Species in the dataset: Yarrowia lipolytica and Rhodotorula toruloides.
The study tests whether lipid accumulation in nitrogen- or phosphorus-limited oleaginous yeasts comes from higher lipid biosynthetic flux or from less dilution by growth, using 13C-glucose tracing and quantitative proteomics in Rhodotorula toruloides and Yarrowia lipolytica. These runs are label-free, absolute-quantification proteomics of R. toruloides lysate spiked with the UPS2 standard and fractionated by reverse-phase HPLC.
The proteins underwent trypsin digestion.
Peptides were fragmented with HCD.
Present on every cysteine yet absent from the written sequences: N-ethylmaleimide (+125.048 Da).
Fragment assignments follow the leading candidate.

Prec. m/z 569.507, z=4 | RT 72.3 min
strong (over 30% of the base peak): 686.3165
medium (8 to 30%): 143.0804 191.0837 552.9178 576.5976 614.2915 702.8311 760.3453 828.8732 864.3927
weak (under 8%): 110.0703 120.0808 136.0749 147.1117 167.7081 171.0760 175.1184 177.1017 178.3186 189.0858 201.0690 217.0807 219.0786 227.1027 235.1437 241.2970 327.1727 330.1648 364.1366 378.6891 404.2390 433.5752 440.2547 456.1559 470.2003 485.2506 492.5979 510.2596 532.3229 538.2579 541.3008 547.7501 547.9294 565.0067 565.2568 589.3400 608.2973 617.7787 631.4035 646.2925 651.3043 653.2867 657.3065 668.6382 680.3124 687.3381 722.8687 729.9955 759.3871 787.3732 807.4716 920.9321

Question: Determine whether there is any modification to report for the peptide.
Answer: No modification to report.

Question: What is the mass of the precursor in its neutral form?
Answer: (m/z − 1.00728) × 4 = 2273.999 Da.

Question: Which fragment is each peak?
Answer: y1 +R = 175.1184; y3 +YF = 485.2506; y5^2 +RD = 378.6891; y9^2 = 617.7787; y10^2 +G = 646.2925; y11^2 +L = 702.8311; y12^2 +D = 760.3453; y13^2 +H = 828.8732; y13^3 = 552.9178; y14^2 +A = 864.3927; y14^3 = 576.5976; y15^2 +I = 920.9321; y15^3 = 614.2915; y16^3 +E = 657.3065; y17^3 +S = 686.3165; y18^3 +M = 729.9955; y18^4 = 547.7501; b2 +SM = 219.0786; b2-H2O = 201.0690; a2 = 191.0837; prec-H2O^4 = 565.0067; internal SE-CO = 189.0858; internal SE = 217.0807; internal SEI = 330.1648; immonium H = 110.0703; immonium F = 120.0808; immonium Y = 136.0749; prec-H2O^4 iso1 = 565.2568

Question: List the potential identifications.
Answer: SMSEIAHDLGEYADRDYFR
Estimated probability: 99%